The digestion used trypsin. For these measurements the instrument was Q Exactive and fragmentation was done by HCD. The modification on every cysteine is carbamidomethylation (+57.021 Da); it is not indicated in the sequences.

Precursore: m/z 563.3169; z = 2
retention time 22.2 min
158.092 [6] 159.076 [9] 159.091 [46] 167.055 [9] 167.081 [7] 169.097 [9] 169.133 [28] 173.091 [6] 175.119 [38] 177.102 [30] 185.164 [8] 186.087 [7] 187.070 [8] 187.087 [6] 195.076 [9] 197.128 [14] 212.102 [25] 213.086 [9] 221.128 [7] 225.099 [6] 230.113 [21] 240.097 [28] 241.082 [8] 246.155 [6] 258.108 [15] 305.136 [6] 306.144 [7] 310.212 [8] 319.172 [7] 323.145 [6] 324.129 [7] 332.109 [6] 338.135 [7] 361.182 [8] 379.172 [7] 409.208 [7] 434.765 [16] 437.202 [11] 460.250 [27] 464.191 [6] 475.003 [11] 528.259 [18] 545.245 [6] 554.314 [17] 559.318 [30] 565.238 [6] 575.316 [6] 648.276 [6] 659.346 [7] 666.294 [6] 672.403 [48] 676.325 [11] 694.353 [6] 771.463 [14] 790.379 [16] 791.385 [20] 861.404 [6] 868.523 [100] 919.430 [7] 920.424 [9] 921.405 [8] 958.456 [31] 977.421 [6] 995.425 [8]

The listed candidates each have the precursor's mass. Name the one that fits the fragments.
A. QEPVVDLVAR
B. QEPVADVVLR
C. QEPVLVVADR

C, that is, QEPVLVVADR.

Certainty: 99%
Fragment annotation: y1 175.12, y3 361.18, y4 460.25, y5 559.32, y6 672.40, y7 771.46, y8 868.52, y8^2 434.77, b2 258.11, y1-17 158.09, b2-18 240.10, b2-17 241.08, b3-17 338.14, b4-17 437.20, a2 230.11, p-18^2 554.31, internal-AD-28 159.08, internal-PV-28 169.13, internal-AD 187.07, internal-PV 197.13, internal-PVL 310.21